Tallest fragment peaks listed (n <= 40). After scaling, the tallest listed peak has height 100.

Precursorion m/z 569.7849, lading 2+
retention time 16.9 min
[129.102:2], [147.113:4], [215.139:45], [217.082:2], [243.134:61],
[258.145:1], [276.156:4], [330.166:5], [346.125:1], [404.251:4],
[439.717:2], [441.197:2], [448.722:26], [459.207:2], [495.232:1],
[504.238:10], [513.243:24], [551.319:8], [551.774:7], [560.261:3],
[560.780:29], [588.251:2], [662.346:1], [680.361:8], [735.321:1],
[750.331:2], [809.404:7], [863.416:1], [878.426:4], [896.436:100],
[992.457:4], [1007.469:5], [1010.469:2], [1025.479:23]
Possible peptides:
- IESEEFKEK: 99%
Monoisotopic mass: 1137.5554 Da; Precursor mass error: -0.1 ppm; Explained intensity: 96%; Bond coverage: 8 of 8; Observed mass: 1137.555 Da
Peak labels:
  147.113 y1
  276.156 y2
  404.251 y3
  551.319 y4
  680.361 y5
  809.404 y6
  896.436 y7
  448.722 y7^2
  1025.479 y8
  513.243 y8^2
  243.134 b2
  330.166 b3
  459.207 b4
  588.251 b5
  735.321 b6
  863.416 b7
  992.457 b8
  129.102 y1-H2O
  258.145 y2-H2O
  662.346 y5-H2O
  878.426 y7-H2O
  439.717 y7-H2O^2
  1007.469 y8-H2O
  504.238 y8-H2O^2
  441.197 b4-H2O
  215.139 a2
  560.780 p-H2O^2
  217.082 internal ES
  346.125 internal ESE

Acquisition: Sample details: run type: standard. Precursor fragmentation: HCD. Material: synthetic peptides.